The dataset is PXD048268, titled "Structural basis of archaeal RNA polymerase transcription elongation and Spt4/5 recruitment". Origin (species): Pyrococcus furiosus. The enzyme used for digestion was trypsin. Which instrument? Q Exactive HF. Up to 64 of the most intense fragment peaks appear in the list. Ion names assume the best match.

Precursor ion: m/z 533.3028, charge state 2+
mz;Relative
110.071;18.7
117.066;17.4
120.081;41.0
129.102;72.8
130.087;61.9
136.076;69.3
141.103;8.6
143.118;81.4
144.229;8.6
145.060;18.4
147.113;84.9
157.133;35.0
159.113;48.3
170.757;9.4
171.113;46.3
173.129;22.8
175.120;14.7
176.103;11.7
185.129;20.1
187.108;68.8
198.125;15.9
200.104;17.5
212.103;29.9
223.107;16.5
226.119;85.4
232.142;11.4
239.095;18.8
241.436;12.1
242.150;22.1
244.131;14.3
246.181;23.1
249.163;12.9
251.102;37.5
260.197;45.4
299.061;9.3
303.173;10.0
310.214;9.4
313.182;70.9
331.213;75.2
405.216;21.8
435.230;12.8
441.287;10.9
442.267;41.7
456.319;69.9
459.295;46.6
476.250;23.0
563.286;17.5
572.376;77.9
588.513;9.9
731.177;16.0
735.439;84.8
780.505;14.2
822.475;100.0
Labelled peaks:
117.066: a(2)
129.102: y(1)-18
130.087: y(1)-17
136.076: imm. Y
145.060: b(2)
147.113: y(1)
157.133: int(AL-28)
159.113: int(SV-28)
185.129: int(AL)
187.108: int(SV)
200.104: int(QA)
223.107: int(SY-28)
226.119: b(3)-18
242.150: int(LQ)
244.131: b(3)
251.102: int(SY)
260.197: y(2)
405.216: int(YLQ)
442.267: y(4)-17
459.295: y(4)
476.250: int(YLQA)
572.376: y(5)
735.439: y(6)
822.475: y(7)
Peptide matches:
  GSVSYLQALK	99%
Formula: C48H80N12O15 | Backbone bonds with an ion: 7 of 9 | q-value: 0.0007 | Protein match: Uncharacterized protein (PFDSM3638_02810, A0A5C0XNQ3) | Position in protein: 8-17 | Observed mass: 1064.591 Da | Residues the ladder does not order: G1-S2, Q7-A8